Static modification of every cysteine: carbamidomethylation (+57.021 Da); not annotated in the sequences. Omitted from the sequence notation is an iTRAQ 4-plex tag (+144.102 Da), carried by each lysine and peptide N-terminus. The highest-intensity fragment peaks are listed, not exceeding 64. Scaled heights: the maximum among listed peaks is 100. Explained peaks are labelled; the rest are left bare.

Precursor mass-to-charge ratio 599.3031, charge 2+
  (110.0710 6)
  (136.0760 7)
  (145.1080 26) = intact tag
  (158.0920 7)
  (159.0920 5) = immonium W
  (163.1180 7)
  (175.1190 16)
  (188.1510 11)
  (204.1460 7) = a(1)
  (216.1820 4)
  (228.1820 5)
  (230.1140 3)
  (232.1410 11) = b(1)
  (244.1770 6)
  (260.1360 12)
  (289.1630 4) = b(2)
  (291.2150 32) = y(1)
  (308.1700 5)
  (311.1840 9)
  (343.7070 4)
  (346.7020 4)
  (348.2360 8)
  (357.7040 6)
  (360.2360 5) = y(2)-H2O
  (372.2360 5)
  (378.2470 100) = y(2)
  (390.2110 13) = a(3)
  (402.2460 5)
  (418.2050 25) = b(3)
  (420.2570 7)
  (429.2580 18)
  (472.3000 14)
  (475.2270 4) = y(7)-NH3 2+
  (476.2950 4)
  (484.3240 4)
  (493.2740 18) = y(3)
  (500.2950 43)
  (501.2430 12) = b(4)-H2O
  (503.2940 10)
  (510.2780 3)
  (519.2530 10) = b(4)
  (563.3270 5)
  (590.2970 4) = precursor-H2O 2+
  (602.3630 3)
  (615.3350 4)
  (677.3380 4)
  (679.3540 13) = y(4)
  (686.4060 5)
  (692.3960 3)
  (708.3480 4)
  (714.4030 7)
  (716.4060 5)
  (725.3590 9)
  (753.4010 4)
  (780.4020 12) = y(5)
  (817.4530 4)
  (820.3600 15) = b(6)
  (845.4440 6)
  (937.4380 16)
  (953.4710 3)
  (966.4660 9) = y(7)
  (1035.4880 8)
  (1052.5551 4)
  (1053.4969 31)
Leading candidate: SGETWDSK
Estimated confidence: 0.99
Modifications: only the fixed ones
Chemical formula: C46[13C]6H80N12[15N]2O18
Monoisotopic mass: 1196.5917 Da
Precursor error: -0.0 ppm
Matched intensity: 48%
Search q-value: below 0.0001
From protein: Dipeptidyl peptidase 3 (Dpp3, Q99KK7)
Residues: 491-498
Taxon: Mus musculus
Order taken from the database: none

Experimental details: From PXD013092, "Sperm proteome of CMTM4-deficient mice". Taxon: Mus musculus. Recorded for this sample: material: sperm; itraq mix: Cmtm4 knockout and wild type. Digestion of the proteins employed trypsin. Instrument = Q Exactive.